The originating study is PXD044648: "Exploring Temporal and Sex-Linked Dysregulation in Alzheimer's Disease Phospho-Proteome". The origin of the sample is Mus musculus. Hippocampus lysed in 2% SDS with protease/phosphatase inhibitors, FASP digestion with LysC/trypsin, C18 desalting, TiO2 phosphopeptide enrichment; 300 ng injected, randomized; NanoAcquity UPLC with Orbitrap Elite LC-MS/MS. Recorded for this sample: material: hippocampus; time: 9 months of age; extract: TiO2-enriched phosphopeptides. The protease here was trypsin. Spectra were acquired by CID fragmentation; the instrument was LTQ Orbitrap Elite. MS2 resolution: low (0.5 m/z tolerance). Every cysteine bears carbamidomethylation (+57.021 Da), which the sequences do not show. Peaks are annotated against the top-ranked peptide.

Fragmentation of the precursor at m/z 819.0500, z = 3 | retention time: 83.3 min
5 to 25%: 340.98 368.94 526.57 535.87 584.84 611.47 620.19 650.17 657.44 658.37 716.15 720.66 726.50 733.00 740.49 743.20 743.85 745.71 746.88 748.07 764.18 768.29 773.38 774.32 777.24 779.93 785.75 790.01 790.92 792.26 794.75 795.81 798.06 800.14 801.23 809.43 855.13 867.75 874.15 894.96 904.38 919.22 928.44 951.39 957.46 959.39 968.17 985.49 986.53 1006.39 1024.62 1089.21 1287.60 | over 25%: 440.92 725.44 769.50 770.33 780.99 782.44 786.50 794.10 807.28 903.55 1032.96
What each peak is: 535.87 (y_11-H3PO4^2), 584.84 (y_11^2), 620.19 (y_12^2), 650.17 (b_5), 725.44 (y_14^2), 764.18 (b_6), 782.44 (y_15^2), 786.50 (precursor-H3PO4^3), 903.55 (y_17^2), 919.22 (y_18-H3PO4^2), 968.17 (y_18^2), 1006.39 (b_8), 1024.62 (y_19^2), 1089.21 (y_20^2), 1287.60 (b_11)
First choice: DYEIENQNPLAS[+79.9663]PTNTLLGSAK
Reliability: 0.75
Not ruled out: DYEIENQNPLASPTNTLLGS[+79.9663]AK (0.10)
The doubt is over which residue is modified.
Protein match: FMR1-interacting protein NUFIP2 (Nufip2, Q5F2E7) | Location: 615-636 | Organism: Mus musculus